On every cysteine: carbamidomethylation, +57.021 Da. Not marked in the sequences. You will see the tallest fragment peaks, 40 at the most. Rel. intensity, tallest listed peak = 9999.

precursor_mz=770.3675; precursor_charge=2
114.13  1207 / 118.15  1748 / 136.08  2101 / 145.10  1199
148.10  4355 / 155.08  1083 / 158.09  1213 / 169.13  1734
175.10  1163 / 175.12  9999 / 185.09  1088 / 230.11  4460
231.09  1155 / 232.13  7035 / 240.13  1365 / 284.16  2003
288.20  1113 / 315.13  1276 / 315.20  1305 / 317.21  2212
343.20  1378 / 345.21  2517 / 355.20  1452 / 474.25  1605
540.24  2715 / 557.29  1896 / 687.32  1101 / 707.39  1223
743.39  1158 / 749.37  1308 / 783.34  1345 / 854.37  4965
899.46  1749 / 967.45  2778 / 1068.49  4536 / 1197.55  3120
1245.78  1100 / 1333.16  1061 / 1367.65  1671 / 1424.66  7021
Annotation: 136.08 (imm. Y); 145.10 (a2); 155.08 (b2-H2O); 158.09 (y1-NH3); 175.12 (y1); 230.11 (b3); 315.13 (int(ANE)); 315.20 (a4); 343.20 (b4); 540.24 (y4); 783.34 (y6); 854.37 (y7); 967.45 (y8); 1068.49 (y9); 1197.55 (y10); 1367.65 (y12); 1424.66 (y13)
Best hit: [Dimethyl]-SGGIETIANEYSDR
Probability: 90%
Close rivals: none
Modifications: dimethylation on the N-terminus
Source protein: Heat shock 70 kDa protein 4L (Hspa4l, P48722)
Species: Mus musculus

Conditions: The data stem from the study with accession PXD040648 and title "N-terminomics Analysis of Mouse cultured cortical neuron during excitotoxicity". The biological source of the sample is Mus musculus. RIPA lysates, acetone precipitation, reduction/alkylation, light/heavy formaldehyde dimethylation, 1:1 mixing, trypsin digestion, polyglycerol-aldehyde negative selection of N-terminal peptides (TAILS), SDB-RPS desalting, fractionation, LC-MS/MS on LTQ-Orbitrap. Sample details: strain: C57BL/6; material: primary cortical neurons (embryonic, 7 days in vitro); medium: neurobasal medium with B27; extract: N-terminal peptide enrichment (TAILS); fraction: fraction 1. Enzymatic digestion was performed using trypsin. Recorded with HCD fragmentation (instrument: LTQ Orbitrap).